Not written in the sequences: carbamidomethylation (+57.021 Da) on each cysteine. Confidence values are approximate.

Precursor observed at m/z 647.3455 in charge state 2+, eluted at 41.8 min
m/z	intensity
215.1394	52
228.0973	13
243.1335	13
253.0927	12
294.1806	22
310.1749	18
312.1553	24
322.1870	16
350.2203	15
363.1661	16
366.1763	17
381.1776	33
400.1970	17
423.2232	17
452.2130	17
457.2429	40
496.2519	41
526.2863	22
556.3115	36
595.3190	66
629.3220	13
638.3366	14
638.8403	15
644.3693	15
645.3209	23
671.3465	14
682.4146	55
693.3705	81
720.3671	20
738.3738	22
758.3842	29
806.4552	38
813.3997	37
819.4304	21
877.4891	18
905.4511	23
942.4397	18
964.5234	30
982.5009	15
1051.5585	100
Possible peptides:
* ELSSALHVYFK | 0.99
Mods: none
Matched intensity: 57%
Bonds covered: 8 of 10
Residues the ladder does not order: E1-L2, F10-K11
Assignments:
y2	294.1806
y3	457.2429
y4	556.3115
y5	693.3705
y6	806.4552
y7	877.4891
y8	964.5234
y9	1051.5585
y9++	526.2863
b2	243.1335
b7	738.3738
b3-H2O	312.1553
b7-H2O	720.3671
b8-H2O	819.4304
b9-H2O	982.5009
a2	215.1394
prec-H2O++	638.3366
internal-ALH	322.1870
internal-LHV	350.2203
internal-HVY	400.1970
prec-H2O++ isotope	638.8403

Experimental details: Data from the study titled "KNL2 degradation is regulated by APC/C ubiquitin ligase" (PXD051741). Biological source: Arabidopsis thaliana. Sample conditions: extract: IgG bead affinity purification, in-gel tryptic digest. Protein digestion was performed with trypsin. The instrument used was maXis.